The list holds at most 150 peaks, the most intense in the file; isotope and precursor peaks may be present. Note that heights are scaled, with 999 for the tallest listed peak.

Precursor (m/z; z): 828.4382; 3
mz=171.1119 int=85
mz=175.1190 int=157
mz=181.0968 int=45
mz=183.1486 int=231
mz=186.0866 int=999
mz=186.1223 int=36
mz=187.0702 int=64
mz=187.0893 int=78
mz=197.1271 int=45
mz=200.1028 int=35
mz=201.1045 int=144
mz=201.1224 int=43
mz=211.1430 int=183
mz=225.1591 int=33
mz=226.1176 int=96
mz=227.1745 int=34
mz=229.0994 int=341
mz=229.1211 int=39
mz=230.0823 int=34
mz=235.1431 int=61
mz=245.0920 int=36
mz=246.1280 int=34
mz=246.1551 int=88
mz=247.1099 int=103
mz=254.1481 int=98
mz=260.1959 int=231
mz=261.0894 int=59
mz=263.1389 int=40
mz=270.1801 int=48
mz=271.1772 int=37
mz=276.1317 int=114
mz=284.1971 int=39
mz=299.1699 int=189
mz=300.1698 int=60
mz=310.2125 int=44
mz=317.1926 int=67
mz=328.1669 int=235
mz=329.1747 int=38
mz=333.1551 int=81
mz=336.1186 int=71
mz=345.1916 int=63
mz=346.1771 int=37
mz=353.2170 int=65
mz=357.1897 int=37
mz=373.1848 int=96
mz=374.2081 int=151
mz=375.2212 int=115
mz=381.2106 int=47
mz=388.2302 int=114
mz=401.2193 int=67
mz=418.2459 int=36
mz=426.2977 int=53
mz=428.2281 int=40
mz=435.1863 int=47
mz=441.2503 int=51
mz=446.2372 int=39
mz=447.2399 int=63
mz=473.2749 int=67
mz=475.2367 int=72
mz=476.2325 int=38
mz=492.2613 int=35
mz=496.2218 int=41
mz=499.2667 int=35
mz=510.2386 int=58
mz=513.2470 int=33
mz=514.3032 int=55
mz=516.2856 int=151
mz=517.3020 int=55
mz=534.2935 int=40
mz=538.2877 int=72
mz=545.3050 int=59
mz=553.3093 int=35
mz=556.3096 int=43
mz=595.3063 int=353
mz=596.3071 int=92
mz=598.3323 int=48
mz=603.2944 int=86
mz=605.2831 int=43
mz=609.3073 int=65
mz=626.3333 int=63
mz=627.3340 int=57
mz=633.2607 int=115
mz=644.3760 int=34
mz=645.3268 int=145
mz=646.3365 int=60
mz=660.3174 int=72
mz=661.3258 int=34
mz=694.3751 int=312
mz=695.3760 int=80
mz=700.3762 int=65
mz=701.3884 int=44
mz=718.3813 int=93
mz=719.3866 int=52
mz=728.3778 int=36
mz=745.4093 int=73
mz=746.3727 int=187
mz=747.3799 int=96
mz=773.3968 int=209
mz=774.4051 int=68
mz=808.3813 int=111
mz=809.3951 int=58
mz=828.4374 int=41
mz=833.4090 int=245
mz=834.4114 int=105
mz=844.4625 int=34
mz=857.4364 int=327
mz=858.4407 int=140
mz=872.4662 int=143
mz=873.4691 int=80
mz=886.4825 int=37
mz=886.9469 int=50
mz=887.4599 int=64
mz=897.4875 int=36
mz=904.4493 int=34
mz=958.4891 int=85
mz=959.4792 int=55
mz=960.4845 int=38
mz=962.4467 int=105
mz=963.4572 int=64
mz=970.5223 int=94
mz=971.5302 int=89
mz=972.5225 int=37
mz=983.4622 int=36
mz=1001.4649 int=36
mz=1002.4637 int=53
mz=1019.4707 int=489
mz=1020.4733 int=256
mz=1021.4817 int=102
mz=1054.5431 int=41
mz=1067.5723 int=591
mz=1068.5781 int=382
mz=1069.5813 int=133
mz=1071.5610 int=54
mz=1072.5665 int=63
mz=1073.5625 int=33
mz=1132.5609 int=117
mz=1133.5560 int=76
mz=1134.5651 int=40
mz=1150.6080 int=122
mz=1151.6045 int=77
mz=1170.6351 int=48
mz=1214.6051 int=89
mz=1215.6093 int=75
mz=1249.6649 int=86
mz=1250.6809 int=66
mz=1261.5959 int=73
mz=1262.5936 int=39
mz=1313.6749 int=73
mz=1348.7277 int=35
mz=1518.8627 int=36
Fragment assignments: 260.20 is y2 +LK; 375.22 is y3 +D; 538.29 is y4 +Y; 595.31 is y5 +G; 694.38 is y6 +V; 857.44 is y7 +Y; 970.52 is y8 +L; 1067.57 is y9 +P; 534.29 is y9^2+; 1214.61 is y10 +M[Oxidation]; 1313.67 is y11 +V; 186.09 is b2 +AN; 299.17 is b3 +L; 626.33 is b6 +PMV; 773.40 is b7 +F; 1071.56 is b10 +QGL; 1170.64 is b11 +V; 1150.61 is y10-64; 510.24 is b5-17; 609.31 is b6-17; 1054.54 is b10-17; 271.18 is a3; 598.33 is a6; 828.44 is parent^3+; 270.18 is int. GLV; 328.17 is int. PMV; 333.16 is int. FQG; 336.12 is int. GYD; 346.18 is int. VVM[Oxidation]; 374.21 is int. PLY; 435.19 is int. VGYD; 441.25 is int. LPMV; 446.24 is int. FQGL; 473.27 is int. PLYV; 475.24 is int. PMVF; 603.29 is int. PMVFQ; 660.32 is int. PMVFQG; 187.09 is b2 iso1; 596.31 is y5 iso1; 661.33 is int. PMVFQG iso1; 695.38 is y6 iso1; 774.41 is b7 iso1; 858.44 is y7 iso1; 971.53 is y8 iso1; 1068.58 is y9 iso1; 1069.58 is y9 iso2; 1072.57 is b10 iso1; 1073.56 is b10 iso2; 1151.60 is y10-64 iso1; 1215.61 is y10 iso1
Best candidate: ANLPMVFQGLVVM[Oxidation]PLYVGYDLK 99%
PTMs: oxidation on M13 | Chemical formula: C117H183N25O30S2 | Mass error: -3.1 ppm | Cleavages seen: 15 of 21 | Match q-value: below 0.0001 | Protein: Proteasome subunit beta (prcB, A0A0K2GG69) | Organism: Nitrospira moscoviensis | Measured neutral mass: 2482.293 Da | Order not shown by the fragments: A1-N2, P4-V6, Q8-L10, L21-K22
Likely also present: LGLWTFPAGFMEIGESTEQAAAR/3 at m/z 828.07, with 171.11 is b2; 175.12 is y1; 246.16 is y2; 284.20 is b3; 317.19 is y3; 388.23 is y4; 516.29 is y5; 645.33 is y6; 746.37 is y7; 833.41 is y8; 886.48 is b8; 962.45 is y9; 1019.47 is y10; 1132.56 is y11; 1261.60 is y12

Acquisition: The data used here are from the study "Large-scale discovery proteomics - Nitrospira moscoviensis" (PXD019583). Taxonomy: Nitrospira moscoviensis. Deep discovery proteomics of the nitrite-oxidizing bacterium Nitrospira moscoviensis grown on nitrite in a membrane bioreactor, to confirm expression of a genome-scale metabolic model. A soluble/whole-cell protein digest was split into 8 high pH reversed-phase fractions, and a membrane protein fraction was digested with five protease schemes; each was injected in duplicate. Experimental condition: run type: fraction series; strain: M-1; genome: NZ_CP011801.1; material: cells; medium: NOB mineral salts medium with nitrite; setting: membrane bioreactor, steady state; extract: soluble protein fraction, high pH reversed-phase fractionated; fraction: high pH fraction 8. Cleaved with trypsin. Instrument | Q Exactive.